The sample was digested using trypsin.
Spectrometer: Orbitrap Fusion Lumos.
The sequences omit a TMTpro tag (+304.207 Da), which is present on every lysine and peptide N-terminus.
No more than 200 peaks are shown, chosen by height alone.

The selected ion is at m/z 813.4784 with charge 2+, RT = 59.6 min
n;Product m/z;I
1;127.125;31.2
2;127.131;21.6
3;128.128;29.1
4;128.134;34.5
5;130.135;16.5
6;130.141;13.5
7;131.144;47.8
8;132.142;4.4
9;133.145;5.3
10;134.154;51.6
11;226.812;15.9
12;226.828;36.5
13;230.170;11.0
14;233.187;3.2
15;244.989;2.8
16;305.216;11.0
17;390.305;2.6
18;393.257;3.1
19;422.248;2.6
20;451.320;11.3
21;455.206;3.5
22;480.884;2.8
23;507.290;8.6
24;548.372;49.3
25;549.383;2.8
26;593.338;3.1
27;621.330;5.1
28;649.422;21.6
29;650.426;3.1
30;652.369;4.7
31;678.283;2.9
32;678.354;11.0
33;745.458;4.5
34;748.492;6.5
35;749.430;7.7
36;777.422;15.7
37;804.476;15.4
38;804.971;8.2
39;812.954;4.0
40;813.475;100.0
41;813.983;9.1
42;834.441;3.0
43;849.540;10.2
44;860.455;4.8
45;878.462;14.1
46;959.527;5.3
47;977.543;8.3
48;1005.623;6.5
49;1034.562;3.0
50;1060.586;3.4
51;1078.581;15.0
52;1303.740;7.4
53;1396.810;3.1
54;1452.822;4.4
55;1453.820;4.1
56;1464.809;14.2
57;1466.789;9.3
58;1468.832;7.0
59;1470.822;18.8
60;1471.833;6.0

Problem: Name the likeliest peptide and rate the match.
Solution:
- W(+15.99)NGVTVTPK (confidence 0.90)

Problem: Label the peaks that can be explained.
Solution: 813.475 precursor^2 | 134.154 reporter | 548.372 y2 | 131.144 reporter | 128.134 reporter | 127.125 reporter | 128.128 reporter | 127.131 reporter | 649.422 y3 | 130.135 reporter | 777.422 b4 | 804.476 precursor-H2O^2 | 1078.581 b7 | 878.462 b5 | 130.141 reporter | 451.320 y1 | 305.216 whole tag | 678.354 b3 | 849.540 y5 | 813.983 precursor^2 iso1 | 507.290 b1 | 977.543 b6 | 804.971 precursor-H2O^2 iso1 | 749.430 a4 | 1005.623 y7 | 748.492 y4 | 133.145 reporter | 959.527 b6-H2O | 621.330 b2 | 860.455 b5-H2O | 132.142 reporter | 1060.586 b7-H2O | 650.426 y3 iso1 | 593.338 a2

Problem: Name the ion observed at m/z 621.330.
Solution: The ion at m/z 621.330 is b2, corresponding to the first 2 residues (WN), charge 1+.

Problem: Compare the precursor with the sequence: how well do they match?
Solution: The calculated value is m/z 813.4790, and the resulting error is -0.7 ppm.